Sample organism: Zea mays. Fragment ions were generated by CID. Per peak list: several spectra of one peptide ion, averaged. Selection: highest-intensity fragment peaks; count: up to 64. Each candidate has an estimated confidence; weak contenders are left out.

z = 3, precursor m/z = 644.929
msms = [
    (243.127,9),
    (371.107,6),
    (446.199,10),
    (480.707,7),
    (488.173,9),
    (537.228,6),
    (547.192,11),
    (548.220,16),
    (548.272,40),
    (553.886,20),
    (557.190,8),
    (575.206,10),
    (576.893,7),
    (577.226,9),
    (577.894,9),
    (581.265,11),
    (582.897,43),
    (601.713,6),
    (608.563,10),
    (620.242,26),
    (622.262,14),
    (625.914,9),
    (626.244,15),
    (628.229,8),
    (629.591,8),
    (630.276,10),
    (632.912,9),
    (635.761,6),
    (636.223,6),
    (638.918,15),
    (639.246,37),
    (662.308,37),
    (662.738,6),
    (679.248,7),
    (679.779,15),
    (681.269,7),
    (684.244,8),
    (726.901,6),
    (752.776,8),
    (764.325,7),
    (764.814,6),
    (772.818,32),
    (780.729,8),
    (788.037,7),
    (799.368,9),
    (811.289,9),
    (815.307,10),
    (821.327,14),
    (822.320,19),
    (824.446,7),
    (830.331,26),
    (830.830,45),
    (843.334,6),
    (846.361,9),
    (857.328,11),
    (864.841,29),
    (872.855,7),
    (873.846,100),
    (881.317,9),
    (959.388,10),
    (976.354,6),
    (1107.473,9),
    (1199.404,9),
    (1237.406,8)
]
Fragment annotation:
y4: 548.272
y5 +N: 662.308
y6 +H: 799.368
y7 +C[Carbamidomethyl]: 959.388
y9(2+) +HF: 622.262
y10(2+) +D: 679.779
y11(2+) +W: 772.818
y12(2+) +N[Deamidated]: 830.331
y12(3+): 553.886
y13(2+) +S: 873.846
y13(3+): 582.897
y14(3+) +E: 625.914
b5: 575.206
b10(2+): 636.223
b13(2+) +NFP: 815.307
y11-NH3(2+): 764.325
y12-H2O(2+): 821.327
y13-H2O(2+): 864.841
b4-H2O: 371.107
b5-H2O: 557.190
b11-H2O(2+): 684.244
precursor-H2O(3+): 638.918
precursor-NH3(3+): 639.246
y14(3+) M+1: 626.244
y11-NH3(2+) M+1: 764.814
y12(2+) M+1: 830.830
Putative peptide: GESN[Deamidated]WDHFC[Carbamidomethyl]HNFPER
Probability correct: 99%
Chemical formula: C84H109N25O27S; Matched intensity: 62%; Protein: 4-hydroxy-7-methoxy-3-oxo-3,4-dihydro-2H-1,4-benzoxazin-2-yl glucoside beta-D-glucosidase 2, chloroplastic (GLU2, Q41761); Protein's organism: Zea mays; Order not shown by the fragments: H7-F8, F12-P13, E14-R15